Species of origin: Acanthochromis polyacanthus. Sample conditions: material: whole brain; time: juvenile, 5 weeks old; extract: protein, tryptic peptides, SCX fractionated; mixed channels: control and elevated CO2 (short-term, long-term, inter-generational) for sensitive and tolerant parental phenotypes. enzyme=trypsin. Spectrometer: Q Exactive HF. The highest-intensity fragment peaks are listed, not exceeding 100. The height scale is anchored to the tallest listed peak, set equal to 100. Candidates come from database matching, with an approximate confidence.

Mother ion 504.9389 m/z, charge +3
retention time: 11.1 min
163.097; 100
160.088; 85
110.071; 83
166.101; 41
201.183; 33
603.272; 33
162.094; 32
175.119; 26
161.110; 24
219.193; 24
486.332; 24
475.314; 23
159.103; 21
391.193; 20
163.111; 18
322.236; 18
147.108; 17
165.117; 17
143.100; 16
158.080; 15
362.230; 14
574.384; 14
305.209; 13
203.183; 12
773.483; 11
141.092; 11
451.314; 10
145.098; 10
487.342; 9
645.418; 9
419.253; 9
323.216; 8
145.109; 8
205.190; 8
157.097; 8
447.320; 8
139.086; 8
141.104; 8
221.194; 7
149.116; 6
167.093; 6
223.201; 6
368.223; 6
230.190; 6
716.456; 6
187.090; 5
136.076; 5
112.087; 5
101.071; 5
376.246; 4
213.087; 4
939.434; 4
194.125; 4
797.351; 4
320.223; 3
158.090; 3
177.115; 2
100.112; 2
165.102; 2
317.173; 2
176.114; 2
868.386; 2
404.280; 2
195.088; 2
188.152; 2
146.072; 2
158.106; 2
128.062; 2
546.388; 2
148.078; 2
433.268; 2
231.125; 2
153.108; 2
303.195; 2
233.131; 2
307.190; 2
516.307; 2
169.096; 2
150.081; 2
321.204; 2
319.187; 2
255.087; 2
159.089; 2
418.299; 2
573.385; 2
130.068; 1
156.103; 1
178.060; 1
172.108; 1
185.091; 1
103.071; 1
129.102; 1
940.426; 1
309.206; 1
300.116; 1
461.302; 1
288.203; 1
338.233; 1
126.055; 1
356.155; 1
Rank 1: [iTRAQ8plex]-GLVAAGHPDSER (confidence 99%)
Modified residues: an iTRAQ 8-plex tag on the N-terminus | Calculated mass: 1511.7999 Da | Mass error: -3.3 ppm | Backbone bonds with an ion: 9 of 11 | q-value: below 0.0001 | Residues the ladder does not order: P8-D9, S10-E11
Annotation:
- H immonium, 110.071
- R-NH3 immonium, 112.087
- y1-NH3, 158.090
- y1, 175.119
- int(PDS), 300.116
- whole tag, 305.209
- b1, 362.230
- y3, 391.193
- a2, 447.320
- b2, 475.314
- a3, 546.388
- b3, 574.384
- y5, 603.272
- b4, 645.418
- b5, 716.456
- b6, 773.483
- y7, 797.351
- y8, 868.386
- y9, 939.434